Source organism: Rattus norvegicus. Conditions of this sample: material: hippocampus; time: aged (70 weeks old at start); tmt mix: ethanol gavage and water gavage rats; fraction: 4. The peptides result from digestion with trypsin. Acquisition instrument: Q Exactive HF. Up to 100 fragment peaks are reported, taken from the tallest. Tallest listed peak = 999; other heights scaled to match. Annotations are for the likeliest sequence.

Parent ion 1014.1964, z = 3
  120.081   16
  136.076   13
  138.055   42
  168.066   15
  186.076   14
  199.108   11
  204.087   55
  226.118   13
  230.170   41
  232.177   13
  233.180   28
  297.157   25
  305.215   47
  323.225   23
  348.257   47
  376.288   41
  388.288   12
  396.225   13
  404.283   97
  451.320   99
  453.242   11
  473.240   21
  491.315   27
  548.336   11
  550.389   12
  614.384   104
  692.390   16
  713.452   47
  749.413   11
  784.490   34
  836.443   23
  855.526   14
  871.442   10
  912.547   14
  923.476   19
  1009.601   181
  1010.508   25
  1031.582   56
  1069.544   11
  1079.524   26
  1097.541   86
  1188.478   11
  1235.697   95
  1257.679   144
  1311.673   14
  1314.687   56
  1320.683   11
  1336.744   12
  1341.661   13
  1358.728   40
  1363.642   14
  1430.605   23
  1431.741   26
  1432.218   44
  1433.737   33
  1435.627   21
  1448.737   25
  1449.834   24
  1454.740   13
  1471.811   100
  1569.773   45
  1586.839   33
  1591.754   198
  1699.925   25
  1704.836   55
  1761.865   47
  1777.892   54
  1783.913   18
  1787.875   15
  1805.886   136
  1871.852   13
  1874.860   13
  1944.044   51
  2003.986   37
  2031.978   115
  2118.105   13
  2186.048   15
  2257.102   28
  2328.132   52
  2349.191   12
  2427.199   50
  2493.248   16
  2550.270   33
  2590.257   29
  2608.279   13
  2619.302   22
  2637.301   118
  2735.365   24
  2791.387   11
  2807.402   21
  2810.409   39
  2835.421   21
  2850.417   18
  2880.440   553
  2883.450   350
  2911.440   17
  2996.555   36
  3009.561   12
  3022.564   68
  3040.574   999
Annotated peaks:
mz,ion
451.32,y(1)
614.38,y(2)
713.45,y(3)
784.49,y(4)
855.53,y(5)
912.55,y(6)
1009.60,y(7)
1257.68,y(9)
1358.73,y(10)
1471.81,y(11)
1586.84,y(12)
1699.93,y(13)
1944.04,y(15)
2118.11,y(17)
2349.19,y(20)
2493.25,y(22)
2550.27,y(23)
2637.30,y(24)
404.28,b(1)
491.32,b(2)
548.34,b(3)
692.39,b(5)
749.41,b(6)
836.44,b(7)
923.48,b(8)
1010.51,b(9)
1097.54,b(10)
1341.66,b(12)
1454.74,b(13)
1569.77,b(14)
1783.91,b(16)
2031.98,b(18)
2186.05,b(20)
2257.10,b(21)
2328.13,b(22)
2427.20,b(23)
2590.26,b(24)
2619.30,y(24)-H2O
1079.52,b(10)-H2O
376.29,a(1)
1069.54,a(10)
2003.99,a(18)
3040.57,prec
226.12,int(PGA)
297.16,int(PGAA)
396.23,int(PGAAV)
473.24,int(PFLD)
120.08,F immonium
136.08,Y immonium
305.22,tag ion
Candidate: (tmtpro)-VSGGSGSSSSPFLDLTPEPGAAVYK(tmtpro) plus a sodium ion in place of a proton (+21.982 Da), site not determined [probable]
Neutral mass: 3039.567 Da